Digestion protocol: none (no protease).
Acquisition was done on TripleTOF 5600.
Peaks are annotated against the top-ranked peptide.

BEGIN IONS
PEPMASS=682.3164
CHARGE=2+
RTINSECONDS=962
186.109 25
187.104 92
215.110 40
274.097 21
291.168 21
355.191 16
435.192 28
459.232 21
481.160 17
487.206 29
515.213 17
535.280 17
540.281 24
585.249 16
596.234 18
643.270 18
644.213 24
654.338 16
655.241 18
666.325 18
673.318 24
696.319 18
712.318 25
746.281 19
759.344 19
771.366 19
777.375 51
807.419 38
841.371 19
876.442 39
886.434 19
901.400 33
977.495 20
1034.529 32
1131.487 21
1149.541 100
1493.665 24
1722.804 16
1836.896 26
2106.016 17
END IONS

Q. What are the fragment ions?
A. 291.168 = y3 | 777.375 = y7 | 876.442 = y8 | 977.495 = y9 | 1034.529 = y10 | 1149.541 = y11 | 215.110 = b2 | 673.318 = parent-H2O 2+ | 487.206 = EEDL internal

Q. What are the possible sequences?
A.
#1 DVDGTVEEDLGKS (almost certain)

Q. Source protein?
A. Endoplasmin (HSP90B1, P14625), residues 26 to 38.

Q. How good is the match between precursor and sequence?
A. Against the calculated m/z of 682.3148, the error is +2.3 ppm.